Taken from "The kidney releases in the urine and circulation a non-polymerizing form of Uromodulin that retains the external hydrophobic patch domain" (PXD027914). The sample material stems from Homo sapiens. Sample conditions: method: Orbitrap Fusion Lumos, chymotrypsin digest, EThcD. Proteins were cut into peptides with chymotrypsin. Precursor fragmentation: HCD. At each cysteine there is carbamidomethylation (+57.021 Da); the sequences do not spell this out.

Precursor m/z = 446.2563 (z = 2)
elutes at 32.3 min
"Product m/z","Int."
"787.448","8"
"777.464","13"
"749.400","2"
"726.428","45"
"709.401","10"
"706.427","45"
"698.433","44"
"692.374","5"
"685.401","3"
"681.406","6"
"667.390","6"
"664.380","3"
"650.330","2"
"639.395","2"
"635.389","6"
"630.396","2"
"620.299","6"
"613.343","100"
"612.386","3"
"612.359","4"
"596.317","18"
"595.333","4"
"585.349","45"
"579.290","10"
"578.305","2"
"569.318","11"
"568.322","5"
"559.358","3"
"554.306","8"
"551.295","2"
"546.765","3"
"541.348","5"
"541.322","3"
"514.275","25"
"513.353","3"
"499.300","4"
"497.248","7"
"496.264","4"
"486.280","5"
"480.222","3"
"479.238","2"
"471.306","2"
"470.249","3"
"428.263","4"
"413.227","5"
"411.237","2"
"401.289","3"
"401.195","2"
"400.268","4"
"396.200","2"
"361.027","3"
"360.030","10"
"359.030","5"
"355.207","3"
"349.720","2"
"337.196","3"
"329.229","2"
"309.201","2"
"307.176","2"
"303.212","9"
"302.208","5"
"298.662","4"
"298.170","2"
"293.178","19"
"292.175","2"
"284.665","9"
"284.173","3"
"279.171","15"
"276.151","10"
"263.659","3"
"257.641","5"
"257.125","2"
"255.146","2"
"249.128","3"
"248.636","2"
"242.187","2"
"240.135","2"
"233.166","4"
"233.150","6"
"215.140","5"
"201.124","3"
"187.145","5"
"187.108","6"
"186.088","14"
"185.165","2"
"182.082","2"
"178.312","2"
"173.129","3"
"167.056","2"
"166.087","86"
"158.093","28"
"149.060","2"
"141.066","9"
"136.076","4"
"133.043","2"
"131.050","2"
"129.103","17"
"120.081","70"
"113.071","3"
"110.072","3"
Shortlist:
  NAARTVIF | confident
PTMs: none
Calculated monoisotopic mass: 890.4974 Da
Precursor error: +0.7 ppm
Matched intensity: 68%
Backbone bonds with an ion: 7 of 7
Protein match: 6-phosphogluconolactonase (PGLS, O95336)
Neutral mass: 890.498 Da
Stretches of unproven order: none
Fragment matches: 120.081 = Imm-F | 158.093 = a2 | 166.087 = y1 | 173.129 = TV-CO internal | 186.088 = b2 | 201.124 = TV internal | 248.636 = b5-H2O²⁺ | 249.128 = b5-NH3²⁺ | 257.125 = b3 | 257.641 = b5²⁺ | 279.171 = y2 | 298.170 = b6-H2O²⁺ | 298.662 = b6-NH3²⁺ | 307.176 = b6²⁺ | 355.207 = b7-NH3²⁺ | 396.200 = b4-NH3 | 413.227 = b4 | 428.263 = ARTV internal | 486.280 = a5 | 496.264 = b5-H2O | 497.248 = b5-NH3 | 514.275 = b5 | 585.349 = a6 | 595.333 = b6-H2O | 596.317 = b6-NH3 | 613.343 = b6 | 635.389 = y5 | 698.433 = a7 | 706.427 = y6 | 709.401 = b7-NH3 | 726.428 = b7 | 777.464 = y7